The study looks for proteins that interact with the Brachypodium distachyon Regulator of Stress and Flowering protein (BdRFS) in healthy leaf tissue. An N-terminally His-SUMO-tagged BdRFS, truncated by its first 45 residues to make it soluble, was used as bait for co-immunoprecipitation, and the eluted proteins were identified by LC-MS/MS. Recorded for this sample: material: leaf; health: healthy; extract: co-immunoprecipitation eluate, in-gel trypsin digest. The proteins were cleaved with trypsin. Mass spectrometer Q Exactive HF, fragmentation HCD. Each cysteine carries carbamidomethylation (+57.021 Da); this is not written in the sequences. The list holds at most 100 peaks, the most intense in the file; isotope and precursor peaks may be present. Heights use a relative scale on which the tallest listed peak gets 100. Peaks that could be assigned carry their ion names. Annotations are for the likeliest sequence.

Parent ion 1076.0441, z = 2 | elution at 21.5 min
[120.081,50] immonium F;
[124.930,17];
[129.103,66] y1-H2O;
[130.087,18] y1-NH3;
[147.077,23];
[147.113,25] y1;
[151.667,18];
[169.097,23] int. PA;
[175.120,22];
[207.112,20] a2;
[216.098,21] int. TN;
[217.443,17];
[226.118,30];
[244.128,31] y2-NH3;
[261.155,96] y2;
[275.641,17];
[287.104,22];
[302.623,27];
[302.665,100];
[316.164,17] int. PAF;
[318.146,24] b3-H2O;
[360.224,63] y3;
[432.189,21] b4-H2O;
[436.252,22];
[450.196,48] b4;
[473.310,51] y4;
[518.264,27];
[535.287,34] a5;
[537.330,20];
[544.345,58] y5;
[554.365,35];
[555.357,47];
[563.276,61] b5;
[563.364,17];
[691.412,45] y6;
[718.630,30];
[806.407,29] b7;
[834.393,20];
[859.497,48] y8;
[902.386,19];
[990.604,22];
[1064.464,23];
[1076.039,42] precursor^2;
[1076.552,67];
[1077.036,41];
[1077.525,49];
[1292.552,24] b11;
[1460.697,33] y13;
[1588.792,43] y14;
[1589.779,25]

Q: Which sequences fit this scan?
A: FSTNIKDEENNPAFALVNK
Reliability: almost certain, 99%

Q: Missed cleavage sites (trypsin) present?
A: 1 skipped, after K6.

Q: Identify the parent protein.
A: PH domain-containing protein (LOC100835762, I1H5X4), residues 68 to 86.

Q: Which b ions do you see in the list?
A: b4, b5, b7 and b11.